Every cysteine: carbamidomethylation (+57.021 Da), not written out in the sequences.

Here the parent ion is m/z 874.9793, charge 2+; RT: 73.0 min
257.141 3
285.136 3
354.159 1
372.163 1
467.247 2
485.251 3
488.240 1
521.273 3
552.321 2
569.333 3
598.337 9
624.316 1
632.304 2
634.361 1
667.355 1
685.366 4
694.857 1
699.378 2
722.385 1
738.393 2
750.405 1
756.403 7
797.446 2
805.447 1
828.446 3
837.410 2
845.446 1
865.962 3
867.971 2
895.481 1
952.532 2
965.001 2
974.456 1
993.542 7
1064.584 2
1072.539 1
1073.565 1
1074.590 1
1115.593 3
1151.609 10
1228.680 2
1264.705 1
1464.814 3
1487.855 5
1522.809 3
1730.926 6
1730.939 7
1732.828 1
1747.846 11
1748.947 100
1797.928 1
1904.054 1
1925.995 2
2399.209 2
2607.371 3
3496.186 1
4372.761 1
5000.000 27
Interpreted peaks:
521.273 y4
634.361 y5
993.542 y8
1064.584 y9
1151.609 y10
1264.705 y11
1464.814 y13
285.136 b2
372.163 b3
485.251 b4
598.337 b5
685.366 b6
756.403 b7
952.532 b9
1115.593 b10
1228.680 b11
694.857 b12(2+)
797.446 y14-18(2+)
354.159 b3-18
467.247 b4-18
667.355 b6-18
738.393 b7-18
257.141 a2
865.962 parent-18(2+)
1748.947 parent
Sequences that fit:
#1 HFSLISAPVYLCTLK | firm, 99%
PTMs: only the fixed ones | Molecular formula: C82H129N19O21S | Calculated monoisotopic mass: 1747.9331 Da | Error: +6.2 ppm | Share of listed intensity explained: 63% | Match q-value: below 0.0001 | Measured neutral mass: 1747.944 Da | Residues whose order the peaks leave open: H1-F2, P8-V9, T13-K15
Looks chimeric with: LLEQSKEPLVLCVAAHDVGEYVR, charge 3, m/z 875.80; its peaks: y6 722.385, b7 828.446, y7 837.410, y16 1797.928, y21 2399.209

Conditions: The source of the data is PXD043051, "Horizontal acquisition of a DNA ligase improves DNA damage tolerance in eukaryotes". Organism(s): Adineta vaga. Sample details: material: whole animal soluble protein extract. Protease used: trypsin. The instrument used was timsTOF Pro.